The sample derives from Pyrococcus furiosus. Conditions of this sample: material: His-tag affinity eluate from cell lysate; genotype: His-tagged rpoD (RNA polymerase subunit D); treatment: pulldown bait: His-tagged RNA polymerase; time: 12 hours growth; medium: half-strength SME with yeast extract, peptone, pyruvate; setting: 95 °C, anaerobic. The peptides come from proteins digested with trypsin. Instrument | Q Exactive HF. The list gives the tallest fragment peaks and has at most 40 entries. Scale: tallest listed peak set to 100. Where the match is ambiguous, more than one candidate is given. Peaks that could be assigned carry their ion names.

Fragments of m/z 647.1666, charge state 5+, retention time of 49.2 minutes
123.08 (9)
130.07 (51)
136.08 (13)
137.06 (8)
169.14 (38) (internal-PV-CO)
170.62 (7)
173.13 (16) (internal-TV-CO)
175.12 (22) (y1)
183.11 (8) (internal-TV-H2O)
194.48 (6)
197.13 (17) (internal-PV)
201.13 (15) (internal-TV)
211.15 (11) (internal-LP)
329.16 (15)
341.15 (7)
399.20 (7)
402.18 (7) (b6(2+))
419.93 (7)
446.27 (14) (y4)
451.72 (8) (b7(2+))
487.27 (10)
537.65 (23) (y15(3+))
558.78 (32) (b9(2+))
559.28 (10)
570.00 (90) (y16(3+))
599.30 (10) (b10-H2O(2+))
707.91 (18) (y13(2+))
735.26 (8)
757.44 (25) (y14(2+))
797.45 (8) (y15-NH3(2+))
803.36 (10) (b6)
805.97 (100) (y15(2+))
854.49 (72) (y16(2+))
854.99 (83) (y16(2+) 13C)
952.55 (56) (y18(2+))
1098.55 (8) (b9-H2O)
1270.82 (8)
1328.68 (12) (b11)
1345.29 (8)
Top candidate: SRPEWM[Oxidation]VLTVLPVPPVTARPSITLETGIR
Assignment confidence: highly likely
Competing matches: none
Modifications: oxidation on M6
Elemental formula: C146H243N39O41S
Calculated monoisotopic mass: 3230.7849 Da
Error: +3.6 ppm
Measured neutral mass: 3230.797 Da
Stretches of unproven order: S1-M6, L8-T9, V10-L11, P12-V13, T17-E25, T26-I28